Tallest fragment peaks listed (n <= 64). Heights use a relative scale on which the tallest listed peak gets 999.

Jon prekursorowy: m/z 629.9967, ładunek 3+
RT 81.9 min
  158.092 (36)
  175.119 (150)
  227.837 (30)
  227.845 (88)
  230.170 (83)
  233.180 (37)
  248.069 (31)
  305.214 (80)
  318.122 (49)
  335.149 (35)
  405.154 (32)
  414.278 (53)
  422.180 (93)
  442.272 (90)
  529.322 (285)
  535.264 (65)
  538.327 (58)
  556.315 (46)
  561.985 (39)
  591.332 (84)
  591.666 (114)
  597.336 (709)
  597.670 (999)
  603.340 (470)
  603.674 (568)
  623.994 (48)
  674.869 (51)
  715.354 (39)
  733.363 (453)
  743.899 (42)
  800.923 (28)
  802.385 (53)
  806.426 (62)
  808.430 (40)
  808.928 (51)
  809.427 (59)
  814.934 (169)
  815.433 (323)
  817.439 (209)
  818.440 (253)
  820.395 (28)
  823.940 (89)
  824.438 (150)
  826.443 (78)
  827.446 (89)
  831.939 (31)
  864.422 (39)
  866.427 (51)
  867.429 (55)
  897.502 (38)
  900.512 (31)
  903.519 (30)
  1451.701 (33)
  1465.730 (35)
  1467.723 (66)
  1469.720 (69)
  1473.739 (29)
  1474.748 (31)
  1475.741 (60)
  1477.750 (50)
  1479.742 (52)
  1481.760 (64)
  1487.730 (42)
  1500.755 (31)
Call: (+304.21)-HNK(+304.21)S(+79.97)PTLSC(+57.02)R
Match probability: 99%
Formula: C64[13C]14H133N20[15N]4O25PS
Monoisotopic mass: 1886.9683 Da
Source protein: Rho GTPase-activating protein 21 (ARHGAP21, Q5T5U3)
Location: 1511-1520
Protein's organism: Homo sapiens
Measured neutral mass: 1886.968 Da
Residues whose order the peaks leave open: K3-S4, P5-T6
Peak assignments:
158.09	y1-NH3
175.12	y1
305.21	tag ion
318.12	y2-NH3
335.15	y2
405.15	y3-NH3
414.28	a1
422.18	y3
442.27	b1
529.32	b4-H3PO4 2+
535.26	y4
556.32	b2
597.34	prec-H3PO4 3+
597.67	prec-H3PO4 3+ isotope
623.99	prec-H2O 3+
674.87	y9-H3PO4 2+
715.35	y6-H2O
733.36	y6
802.39	y7-H3PO4

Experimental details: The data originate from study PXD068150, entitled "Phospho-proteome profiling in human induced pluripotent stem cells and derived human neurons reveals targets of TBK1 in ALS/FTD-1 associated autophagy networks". The sample material stems from Homo sapiens. Sample details: method: TMTpro 18-plex, Orbitrap HCD MS2. The proteins underwent trypsin digestion. Tandem mass spectra were obtained by HCD.